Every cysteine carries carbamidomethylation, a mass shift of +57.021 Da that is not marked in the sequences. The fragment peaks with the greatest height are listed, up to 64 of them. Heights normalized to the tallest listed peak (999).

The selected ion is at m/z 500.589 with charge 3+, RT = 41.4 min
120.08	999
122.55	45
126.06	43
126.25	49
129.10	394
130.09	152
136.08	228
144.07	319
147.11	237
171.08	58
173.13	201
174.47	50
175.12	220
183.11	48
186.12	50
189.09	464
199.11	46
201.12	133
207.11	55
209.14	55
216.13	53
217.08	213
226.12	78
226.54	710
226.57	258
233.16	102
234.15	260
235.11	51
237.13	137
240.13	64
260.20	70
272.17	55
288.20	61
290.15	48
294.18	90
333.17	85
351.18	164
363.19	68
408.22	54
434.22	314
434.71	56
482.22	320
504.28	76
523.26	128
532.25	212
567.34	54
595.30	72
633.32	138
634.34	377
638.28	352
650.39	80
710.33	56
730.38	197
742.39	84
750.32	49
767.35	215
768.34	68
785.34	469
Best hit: HVNMLDGVTVAESK - confident
Mods: none
Calculated monoisotopic mass: 1498.7450 Da
Matched intensity: 31%
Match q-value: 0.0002
Residues whose order the peaks leave open: H1-V2, T9-V10
Matched peaks: y1-H2O at 129.10; y6 at 634.34; b4 at 482.22; y4 at 434.22; y2 at 234.15; y1 at 147.11; b7 at 767.35; b3 at 351.18; y1-NH3 at 130.09; b2 at 237.13; b3-H2O at 333.17; b5 at 595.30; y3 at 363.19; b6 at 710.33; a2 at 209.14; y2-H2O at 216.13; b7-NH3 at 750.32

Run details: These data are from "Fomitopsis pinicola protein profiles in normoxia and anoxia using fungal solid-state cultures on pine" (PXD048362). Taxon: Fomitopsis pinicola. Proteolysis was carried out with trypsin. The instrument used was Orbitrap Exploris 480.